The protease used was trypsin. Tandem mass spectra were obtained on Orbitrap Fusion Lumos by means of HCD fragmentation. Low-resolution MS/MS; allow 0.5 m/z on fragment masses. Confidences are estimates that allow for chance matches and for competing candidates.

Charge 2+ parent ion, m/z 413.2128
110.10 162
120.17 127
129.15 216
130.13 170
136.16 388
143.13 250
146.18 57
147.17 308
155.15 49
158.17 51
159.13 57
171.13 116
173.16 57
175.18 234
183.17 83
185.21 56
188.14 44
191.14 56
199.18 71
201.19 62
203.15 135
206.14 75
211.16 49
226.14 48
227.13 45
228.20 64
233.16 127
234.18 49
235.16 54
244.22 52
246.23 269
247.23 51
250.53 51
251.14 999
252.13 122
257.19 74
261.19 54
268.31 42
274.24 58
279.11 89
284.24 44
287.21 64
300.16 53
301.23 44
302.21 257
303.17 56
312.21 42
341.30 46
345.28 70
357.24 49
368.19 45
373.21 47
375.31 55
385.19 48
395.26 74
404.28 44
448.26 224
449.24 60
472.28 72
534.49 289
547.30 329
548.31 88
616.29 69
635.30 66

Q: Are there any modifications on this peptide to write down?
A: No.

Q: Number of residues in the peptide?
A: Residues: 7.

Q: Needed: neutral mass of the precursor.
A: It is 824.411 Da, since (m/z − 1.00728) × 2 gives that value.

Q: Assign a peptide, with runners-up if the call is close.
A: DYVCVVK
Estimated confidence: high
Next best: none

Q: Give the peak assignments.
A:
147.17: y(1)
246.23: y(2)
345.28: y(3)
448.26: y(4)
547.30: y(5)
279.11: b(2)
129.15: y(1)-H2O
228.20: y(2)-H2O
261.19: b(2)-H2O
251.14: a(2)
136.16: imm Y
449.24: y(4) isotope
548.31: y(5) isotope

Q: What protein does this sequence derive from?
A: Basal cell adhesion molecule (Bcam, Q9R069), residues 115 to 121.

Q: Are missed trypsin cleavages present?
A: No, none.